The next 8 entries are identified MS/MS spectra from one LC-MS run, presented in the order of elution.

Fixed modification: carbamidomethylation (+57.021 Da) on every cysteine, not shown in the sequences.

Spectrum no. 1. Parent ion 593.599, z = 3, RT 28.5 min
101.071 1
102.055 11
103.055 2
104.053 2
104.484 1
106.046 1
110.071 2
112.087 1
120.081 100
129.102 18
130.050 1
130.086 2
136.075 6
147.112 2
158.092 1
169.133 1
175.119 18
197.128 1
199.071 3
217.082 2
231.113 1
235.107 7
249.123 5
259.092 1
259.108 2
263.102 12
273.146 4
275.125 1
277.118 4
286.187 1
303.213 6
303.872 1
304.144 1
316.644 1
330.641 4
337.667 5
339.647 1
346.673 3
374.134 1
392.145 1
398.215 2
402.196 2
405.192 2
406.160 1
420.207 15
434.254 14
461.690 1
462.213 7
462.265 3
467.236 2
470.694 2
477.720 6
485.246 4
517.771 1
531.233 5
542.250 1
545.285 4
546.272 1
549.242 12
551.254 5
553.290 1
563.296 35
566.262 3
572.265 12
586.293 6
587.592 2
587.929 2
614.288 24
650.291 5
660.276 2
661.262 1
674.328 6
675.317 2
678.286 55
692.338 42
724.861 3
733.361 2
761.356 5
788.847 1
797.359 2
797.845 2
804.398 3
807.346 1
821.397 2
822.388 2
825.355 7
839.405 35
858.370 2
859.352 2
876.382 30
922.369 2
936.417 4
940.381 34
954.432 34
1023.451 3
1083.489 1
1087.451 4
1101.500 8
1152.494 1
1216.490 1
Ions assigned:
  102.06 imm. E
  104.05 imm. M
  112.09 imm. R-NH3
  120.08 imm. F
  158.09 y1-NH3
  175.12 y1
  199.07 int(SE-H2O)
  217.08 int(SE)
  235.11 int(FD-CO)
  249.12 int(EF-CO)
  259.09 int(EE)
  259.11 int(EF-H2O)
  263.10 int(FD)
  273.15 y4-H2O++
  275.13 b5++
  277.12 int(EF)
  286.19 y2-NH3
  303.21 y2
  304.14 b2
  330.64 b6-H2O++
  337.67 y5-H2O++
  339.65 b6++
  346.67 y5++
  374.13 int(EFD-H2O)
  392.15 int(EFD)
  398.22 b4-CH4SO
  405.19 b3
  406.16 int(FEE)
  420.21 y6++
  434.25 y3
  461.69 b8-H2O++
  462.21 b4
  470.69 b8++
  477.72 y7++
  485.25 b5-CH4SO
  531.23 b5-H2O
  542.25 y8-H2O++
  545.29 y4-H2O
  546.27 y4-NH3
  549.24 b5
  551.25 y8++
  563.30 y4
  572.27 precursor-CH4SO+++
  587.59 precursor-H2O+++
  587.93 precursor-H2O+++ isotope
  614.29 b6-CH4SO
  650.29 y10-H2O++
  660.28 b6-H2O
  661.26 b6-NH3
  674.33 y5-H2O
  675.32 y5-NH3
  678.29 b6
  692.34 y5
  761.36 b7-CH4SO
  797.36 a7
  807.35 b7-H2O
  821.40 y6-H2O
  825.36 b7
  839.41 y6
  876.38 b8-CH4SO
  922.37 b8-H2O
  936.42 y7-H2O
  940.38 b8
  954.43 y7
  1023.45 b9-CH4SO
  1083.49 y8-H2O
  1087.45 b9
  1101.50 y8
  1152.49 b10-CH4SO
  1216.49 b10
Peptide call: RM[Oxidation]TGSEFDFEEMKR, probability 99%

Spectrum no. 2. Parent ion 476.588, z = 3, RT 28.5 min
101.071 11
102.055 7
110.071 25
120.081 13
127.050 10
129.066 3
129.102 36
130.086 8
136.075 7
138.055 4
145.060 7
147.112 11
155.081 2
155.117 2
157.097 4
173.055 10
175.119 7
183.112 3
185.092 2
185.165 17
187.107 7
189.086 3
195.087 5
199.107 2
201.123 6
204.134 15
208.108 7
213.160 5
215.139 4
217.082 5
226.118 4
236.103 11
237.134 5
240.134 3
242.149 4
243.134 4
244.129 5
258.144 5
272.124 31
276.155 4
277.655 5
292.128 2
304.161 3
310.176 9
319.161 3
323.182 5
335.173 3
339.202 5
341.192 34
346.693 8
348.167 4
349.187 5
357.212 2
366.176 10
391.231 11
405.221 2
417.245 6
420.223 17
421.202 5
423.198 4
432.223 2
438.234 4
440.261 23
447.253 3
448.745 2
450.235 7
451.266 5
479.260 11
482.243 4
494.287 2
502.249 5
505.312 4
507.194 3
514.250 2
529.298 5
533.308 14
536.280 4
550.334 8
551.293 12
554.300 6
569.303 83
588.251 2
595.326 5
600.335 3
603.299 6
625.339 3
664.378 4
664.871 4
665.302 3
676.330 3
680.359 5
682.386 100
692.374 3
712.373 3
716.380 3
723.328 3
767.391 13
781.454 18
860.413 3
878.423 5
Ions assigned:
  101.07 imm. Q
  102.06 imm. E
  129.10 y1-H2O
  130.09 y1-NH3
  136.08 imm. Y
  147.11 y1
  183.11 b2-NH3
  310.18 y2
  420.22 b4
  421.20 y3-NH3
  438.23 y3
  505.31 a5
  533.31 b5
  680.36 y5
  767.39 y6
  860.41 b8-NH3
  878.42 y7-NH3
Peptide call: KAYGLQSELQYK, probability 90%

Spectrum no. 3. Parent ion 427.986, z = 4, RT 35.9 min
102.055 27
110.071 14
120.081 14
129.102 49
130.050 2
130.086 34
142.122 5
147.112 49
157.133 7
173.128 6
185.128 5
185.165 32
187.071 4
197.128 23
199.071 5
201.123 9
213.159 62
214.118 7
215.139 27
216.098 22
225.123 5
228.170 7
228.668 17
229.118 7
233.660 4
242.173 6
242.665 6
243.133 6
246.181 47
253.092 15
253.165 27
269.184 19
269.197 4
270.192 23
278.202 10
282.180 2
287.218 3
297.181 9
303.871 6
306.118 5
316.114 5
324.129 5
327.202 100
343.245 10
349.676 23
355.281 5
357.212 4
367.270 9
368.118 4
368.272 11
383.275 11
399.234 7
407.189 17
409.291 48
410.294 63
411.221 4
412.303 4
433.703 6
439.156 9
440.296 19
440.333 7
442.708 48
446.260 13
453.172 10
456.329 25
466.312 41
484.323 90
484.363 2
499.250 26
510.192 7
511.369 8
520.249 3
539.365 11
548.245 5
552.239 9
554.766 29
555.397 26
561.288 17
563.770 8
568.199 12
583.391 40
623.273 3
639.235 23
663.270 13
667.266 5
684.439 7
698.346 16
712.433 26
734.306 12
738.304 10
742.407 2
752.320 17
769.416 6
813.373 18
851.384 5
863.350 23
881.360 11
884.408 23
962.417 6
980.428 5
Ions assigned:
  102.06 imm. E
  110.07 imm. H
  129.10 y1-H2O
  130.09 y1-NH3
  147.11 y1
  157.13 int(LA-CO)
  173.13 int(TV-CO)
  185.13 int(LA)
  187.07 int(AD)
  197.13 int(LT-H2O)
  201.12 int(TV)
  215.14 int(LT)
  225.12 int(EL-H2O)
  228.17 y2-H2O
  229.12 int(VE)
  233.66 b4-H2O++
  242.67 b4++
  243.13 int(EL)
  246.18 y2
  253.09 int(DH)
  253.17 b2-NH3
  270.19 b2
  316.11 int(DAE)
  324.13 int(ADH)
  349.68 y6++
  355.28 a3
  357.21 y3-H2O
  368.12 int(DHD)
  383.28 b3
  407.19 y7++
  433.70 y8-H2O++
  439.16 int(ADHD)
  442.71 y8++
  446.26 y4
  453.17 int(HDAE)
  456.33 a4
  466.31 b4-H2O
  484.32 b4
  499.25 y9++
  554.77 y10-H2O++
  555.40 a5
  561.29 y5
  563.77 y10++
  583.39 b5
  684.44 a6
  698.35 y6
  712.43 b6
  813.37 y7
  884.41 y8
Peptide call: IRLTVELADHDAEVK, probability 99%

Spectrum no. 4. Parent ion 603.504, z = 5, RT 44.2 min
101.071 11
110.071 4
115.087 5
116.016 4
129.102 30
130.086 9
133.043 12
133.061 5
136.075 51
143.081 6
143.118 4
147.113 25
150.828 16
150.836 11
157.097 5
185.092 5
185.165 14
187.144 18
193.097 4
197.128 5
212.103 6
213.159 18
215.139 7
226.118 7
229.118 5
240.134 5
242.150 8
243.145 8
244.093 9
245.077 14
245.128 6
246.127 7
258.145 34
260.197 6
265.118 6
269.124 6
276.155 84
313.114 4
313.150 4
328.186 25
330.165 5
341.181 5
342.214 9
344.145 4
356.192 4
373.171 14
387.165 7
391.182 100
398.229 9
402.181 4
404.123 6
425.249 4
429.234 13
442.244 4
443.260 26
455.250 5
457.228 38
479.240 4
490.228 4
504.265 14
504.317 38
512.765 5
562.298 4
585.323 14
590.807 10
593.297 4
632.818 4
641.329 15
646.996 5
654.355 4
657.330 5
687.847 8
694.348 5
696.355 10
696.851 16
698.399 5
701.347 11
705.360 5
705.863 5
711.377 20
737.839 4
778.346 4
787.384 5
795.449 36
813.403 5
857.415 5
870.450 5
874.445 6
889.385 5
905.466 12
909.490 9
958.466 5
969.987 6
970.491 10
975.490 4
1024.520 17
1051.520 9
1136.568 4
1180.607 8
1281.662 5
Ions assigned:
  101.07 imm. Q
  110.07 imm. H
  129.10 y1-H2O
  130.09 y1-NH3
  133.04 imm. C(cam)
  136.08 imm. Y
  147.11 y1
  226.12 b2-NH3
  240.13 int(TGV-H2O)
  243.15 b2
  258.15 int(TGV)
  260.20 y2
  269.12 int(PNG)
  313.15 int(TPN)
  330.17 int(TLD)
  342.21 b3
  356.19 b7++
  373.17 int(TGVD)
  398.23 y7++
  402.18 int(QCI)
  404.12 int(DQC)
  425.25 b4-H2O
  443.26 b4
  455.25 y8++
  479.24 b9-H2O++
  504.32 y4
  512.77 y9++
  562.30 y10++
  590.81 y11++
  593.30 b11-H2O++
  632.82 y12-NH3++
  641.33 y12++
  654.36 b6
  657.33 b12-H2O++
  694.35 b7-NH3
  696.36 y13-H2O++
  696.85 y13-NH3++
  698.40 y6
  705.36 y13++
  705.86 y13++ isotope
  711.38 b7
  737.84 b13-NH3++
  787.38 y21+++
  795.45 y7
  857.42 b8-NH3
  874.45 b8
  909.49 y8
  958.47 b9-NH3
  975.49 b9
  1024.52 y9
  1180.61 y11
  1281.66 y12
Peptide call: NKVTPNGYTLDQCIQTGVDNPGHPFIK, probability 99%

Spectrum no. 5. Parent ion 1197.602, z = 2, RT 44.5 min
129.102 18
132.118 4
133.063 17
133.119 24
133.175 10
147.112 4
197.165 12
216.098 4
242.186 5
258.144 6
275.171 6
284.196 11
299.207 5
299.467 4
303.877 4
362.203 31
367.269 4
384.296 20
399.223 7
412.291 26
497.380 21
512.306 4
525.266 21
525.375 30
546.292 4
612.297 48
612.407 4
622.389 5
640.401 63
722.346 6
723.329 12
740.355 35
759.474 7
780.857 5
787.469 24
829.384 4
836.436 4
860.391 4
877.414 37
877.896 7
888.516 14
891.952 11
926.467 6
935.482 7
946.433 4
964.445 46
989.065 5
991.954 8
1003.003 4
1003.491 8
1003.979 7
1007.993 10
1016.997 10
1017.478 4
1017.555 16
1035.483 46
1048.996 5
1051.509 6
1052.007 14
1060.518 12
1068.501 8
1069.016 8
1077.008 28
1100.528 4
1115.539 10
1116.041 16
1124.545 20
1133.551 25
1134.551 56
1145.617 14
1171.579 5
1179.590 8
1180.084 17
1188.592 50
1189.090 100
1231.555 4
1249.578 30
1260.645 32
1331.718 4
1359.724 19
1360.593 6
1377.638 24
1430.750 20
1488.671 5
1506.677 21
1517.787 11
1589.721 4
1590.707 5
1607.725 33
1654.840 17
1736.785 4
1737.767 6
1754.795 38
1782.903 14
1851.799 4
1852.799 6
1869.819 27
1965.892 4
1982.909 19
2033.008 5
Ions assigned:
  129.10 y1-H2O
  147.11 y1
  216.10 int(QS)
  242.19 b2
  258.14 y2-NH3
  275.17 y2
  284.20 int(LGI)
  299.21 b3
  362.20 y3
  384.30 a4
  399.22 int(GILD)
  412.29 b4
  497.38 a5
  525.27 y4
  525.38 b5
  612.30 y5
  612.41 a6
  622.39 b6-H2O
  640.40 b6
  722.35 y6-H2O
  723.33 y6-NH3
  740.36 y6
  759.47 a7
  787.47 b7
  860.39 y7-NH3
  877.41 y7
  877.90 y15++
  888.52 b8
  891.95 b16++
  926.47 b17-H2O++
  946.43 y8-H2O
  964.45 y8
  991.95 y17++
  1007.99 b18-H2O++
  1017.00 b18++
  1017.48 y9-H2O
  1017.56 b9
  1035.48 y9
  1051.51 b19-H2O++
  1052.01 b19-NH3++
  1060.52 b19++
  1068.50 y19-NH3++
  1077.01 y19++
  1115.54 b20-H2O++
  1116.04 b20-NH3++
  1124.55 b20++
  1133.55 y20++
  1134.55 y10
  1145.62 b10
  1188.59 precursor-H2O++
  1189.09 precursor-NH3++
  1249.58 y11
  1260.65 b11
  1331.72 a12
  1359.72 b12
  1377.64 y12
  1430.75 b13
  1488.67 y13-H2O
  1506.68 y13
  1517.79 b14
  1589.72 y14-H2O
  1590.71 y14-NH3
  1607.73 y14
  1654.84 b15
  1736.79 y15-H2O
  1737.77 y15-NH3
  1754.80 y15
  1782.90 b16
  1851.80 y16-H2O
  1852.80 y16-NH3
  1869.82 y16
  1965.89 y17-NH3
  1982.91 y17
  2033.01 b18
Peptide call: KLGILDFTEQDVASHQSYSQK, probability 99%

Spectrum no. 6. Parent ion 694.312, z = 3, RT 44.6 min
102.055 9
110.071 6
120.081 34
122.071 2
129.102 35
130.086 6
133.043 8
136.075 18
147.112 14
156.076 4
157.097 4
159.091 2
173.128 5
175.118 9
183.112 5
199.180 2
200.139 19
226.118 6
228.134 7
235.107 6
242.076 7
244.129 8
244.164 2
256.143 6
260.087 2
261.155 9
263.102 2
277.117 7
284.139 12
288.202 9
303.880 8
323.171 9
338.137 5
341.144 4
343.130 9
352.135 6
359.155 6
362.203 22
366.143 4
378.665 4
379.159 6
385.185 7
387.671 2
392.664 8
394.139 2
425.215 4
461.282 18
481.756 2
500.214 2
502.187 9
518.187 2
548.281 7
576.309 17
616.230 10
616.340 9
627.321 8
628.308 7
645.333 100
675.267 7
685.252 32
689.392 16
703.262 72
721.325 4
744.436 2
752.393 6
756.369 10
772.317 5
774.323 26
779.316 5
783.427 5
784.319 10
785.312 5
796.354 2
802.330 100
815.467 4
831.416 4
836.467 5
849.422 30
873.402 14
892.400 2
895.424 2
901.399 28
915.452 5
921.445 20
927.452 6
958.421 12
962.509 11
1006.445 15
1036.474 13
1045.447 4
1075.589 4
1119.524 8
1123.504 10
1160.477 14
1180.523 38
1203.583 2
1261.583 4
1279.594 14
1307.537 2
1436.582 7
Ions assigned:
  102.06 imm. E
  120.08 imm. F
  129.10 y1-H2O
  130.09 y1-NH3
  147.11 y1
  157.10 int(VG)
  159.09 imm. W
  235.11 int(DF-CO)
  242.08 int(GSD-H2O)
  244.13 y2-NH3
  256.14 int(PW-CO)
  260.09 int(GSD)
  261.16 y2
  263.10 int(DF)
  277.12 int(FE)
  284.14 int(PW)
  323.17 y5++
  343.13 b6-H2O++
  352.14 b6++
  359.16 int(VGSD)
  362.20 y3
  385.19 int(PWT)
  392.66 b7-H2O++
  502.19 b4
  548.28 y4
  616.23 b5
  627.32 y5-H2O
  628.31 y5-NH3
  645.33 y5
  675.27 a6
  685.25 b6-H2O
  703.26 b6
  756.37 y6-H2O
  784.32 b7-H2O
  802.33 b7
  873.40 a8
  901.40 b8
  921.45 y7
  958.42 b9
  1036.47 y8
  1045.45 b10
  1123.50 y9
  1160.48 b11
  1180.52 y10
  1261.58 y11-H2O
  1279.59 y11
  1307.54 b12
  1436.58 b13
Peptide call: DRDDNSVVGSDFEPWTNK, probability 99%

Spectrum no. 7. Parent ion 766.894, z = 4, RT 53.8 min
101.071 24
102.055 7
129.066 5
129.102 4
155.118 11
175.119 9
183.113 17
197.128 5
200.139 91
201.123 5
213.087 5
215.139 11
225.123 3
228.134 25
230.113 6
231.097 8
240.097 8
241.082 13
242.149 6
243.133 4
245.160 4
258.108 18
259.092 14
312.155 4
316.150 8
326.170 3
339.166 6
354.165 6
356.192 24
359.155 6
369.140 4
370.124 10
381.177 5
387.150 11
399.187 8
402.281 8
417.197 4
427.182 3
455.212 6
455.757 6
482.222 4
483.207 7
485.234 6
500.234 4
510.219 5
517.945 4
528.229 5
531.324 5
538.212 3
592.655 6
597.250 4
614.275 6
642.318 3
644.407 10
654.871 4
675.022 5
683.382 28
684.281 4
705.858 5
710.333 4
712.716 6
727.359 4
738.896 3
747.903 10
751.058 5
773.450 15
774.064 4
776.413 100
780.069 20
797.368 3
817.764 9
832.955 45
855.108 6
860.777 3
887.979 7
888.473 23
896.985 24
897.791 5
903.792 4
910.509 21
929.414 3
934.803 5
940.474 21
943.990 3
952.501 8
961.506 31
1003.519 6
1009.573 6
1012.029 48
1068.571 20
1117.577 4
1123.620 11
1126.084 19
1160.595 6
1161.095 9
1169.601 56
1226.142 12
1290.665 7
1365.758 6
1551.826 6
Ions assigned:
  101.07 imm. Q
  102.06 imm. E
  175.12 y1
  183.11 int(IS-H2O)
  197.13 int(LT-H2O)
  200.14 a2
  201.12 int(IS)
  213.09 int(TE-H2O)
  215.14 int(LT)
  225.12 int(EI-H2O)
  228.13 b2
  230.11 int(QE-CO)
  231.10 int(TE)
  240.10 int(QE-H2O)
  241.08 int(EE-H2O)
  242.15 int(LQ)
  243.13 int(EI)
  258.11 int(QE)
  259.09 int(EE)
  316.15 int(ISD)
  339.17 b3-NH3
  356.19 b3
  359.16 int(TEQ)
  369.14 int(QEE-H2O)
  387.15 int(QEE)
  402.28 y3
  417.20 int(SDLT)
  455.76 y7++
  485.23 b4
  500.23 int(LQEE)
  517.95 y14+++
  531.32 y4
  597.25 b5-NH3
  614.28 b5
  644.41 y5
  654.87 y11++
  675.02 y18+++
  683.38 y12++
  710.33 b6-NH3
  712.72 y19+++
  727.36 b6
  738.90 y13-H2O++
  747.90 y13++
  751.06 y20+++
  773.45 y6
  776.41 y14++
  780.07 y21+++
  797.37 b7-NH3
  817.76 y22+++
  832.96 y15++
  860.78 y23+++
  887.98 y16-H2O++
  888.47 y16-NH3++
  896.99 y16++
  903.79 y24+++
  910.51 y7
  929.41 b8
  952.50 y17-H2O++
  961.51 y17++
  1003.52 y18-NH3++
  1009.57 y8
  1012.03 y18++
  1068.57 y19++
  1117.58 y20-NH3++
  1123.62 y9
  1126.08 y20++
  1160.60 y21-H2O++
  1161.10 y21-NH3++
  1169.60 y21++
  1226.14 y22++
  1290.67 y23++
  1365.76 y12
  1551.83 y14
Peptide call: NLQEEISDLTEQLGEGGKNVHELEKVR, probability 99%

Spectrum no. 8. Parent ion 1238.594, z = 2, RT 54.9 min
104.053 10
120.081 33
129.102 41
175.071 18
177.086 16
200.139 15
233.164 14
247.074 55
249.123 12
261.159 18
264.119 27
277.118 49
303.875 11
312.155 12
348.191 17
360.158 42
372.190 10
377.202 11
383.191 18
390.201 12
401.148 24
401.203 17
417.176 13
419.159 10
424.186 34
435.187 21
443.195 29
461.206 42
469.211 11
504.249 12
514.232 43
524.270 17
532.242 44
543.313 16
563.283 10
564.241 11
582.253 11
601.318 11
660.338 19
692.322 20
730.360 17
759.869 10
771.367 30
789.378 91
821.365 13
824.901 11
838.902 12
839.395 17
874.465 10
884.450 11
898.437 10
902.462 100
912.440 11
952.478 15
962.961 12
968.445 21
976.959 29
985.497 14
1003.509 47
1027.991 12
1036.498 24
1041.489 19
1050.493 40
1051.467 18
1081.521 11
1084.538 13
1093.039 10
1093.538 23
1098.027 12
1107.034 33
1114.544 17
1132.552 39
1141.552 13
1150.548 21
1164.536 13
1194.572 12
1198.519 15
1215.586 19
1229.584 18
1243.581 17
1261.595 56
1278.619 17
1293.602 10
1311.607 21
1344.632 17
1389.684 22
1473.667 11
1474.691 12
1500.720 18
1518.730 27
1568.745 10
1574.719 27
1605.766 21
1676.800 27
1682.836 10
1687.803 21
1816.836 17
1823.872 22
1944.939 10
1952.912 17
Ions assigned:
  104.05 imm. M
  120.08 imm. F
  175.07 int(SS)
  177.09 y2
  200.14 int(AK)
  233.16 int(FL-CO)
  247.07 b2
  249.12 int(FE-CO)
  261.16 int(FL)
  264.12 y3
  277.12 int(FE)
  348.19 int(FLS)
  360.16 b3
  372.19 int(EFL-H2O)
  377.20 y4
  390.20 int(EFL)
  401.20 int(DLTA)
  424.19 int(FEF)
  435.19 int(ESAF)
  443.20 b4-H2O
  461.21 b4
  504.25 a5
  514.23 b5-H2O
  524.27 y5
  532.24 b5
  660.34 b6
  759.87 b13++
  771.37 b7-H2O
  789.38 b7
  838.90 b15++
  874.47 a8
  884.45 b8-H2O
  902.46 b8
  912.44 b16++
  968.45 b17-NH3++
  976.96 b17++
  985.50 b9-H2O
  1003.51 b9
  1041.49 b18-H2O++
  1050.49 b18++
  1098.03 b19-H2O++
  1107.03 b19++
  1114.54 b10-H2O
  1132.55 b10
  1141.55 b20-H2O++
  1150.55 b20++
  1215.59 y11
  1229.58 precursor-H2O++
  1243.58 b11-H2O
  1261.60 b11
  1344.63 y12
  1389.68 b12
  1473.67 y13
  1500.72 b13-H2O
  1518.73 b13
  1574.72 y14
  1605.77 b14
  1676.80 b15
  1687.80 y15
  1816.84 y16
  1823.87 b16
  1944.94 y17
  1952.91 b17
Peptide call: MDLTAKELTEEKESAFEFLSSA, probability 99%

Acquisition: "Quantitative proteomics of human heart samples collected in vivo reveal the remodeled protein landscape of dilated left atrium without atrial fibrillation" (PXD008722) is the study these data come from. The specimen is from Homo sapiens. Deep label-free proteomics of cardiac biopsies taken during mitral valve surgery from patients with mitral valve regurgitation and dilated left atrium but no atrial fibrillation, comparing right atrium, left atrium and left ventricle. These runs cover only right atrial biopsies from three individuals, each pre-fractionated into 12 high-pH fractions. Sample details: material: right atrium biopsy; clinical group: mitral valve regurgitation; fraction: 11. Cleavage enzyme: trypsin. Spectra were recorded on Q Exactive using HCD fragmentation.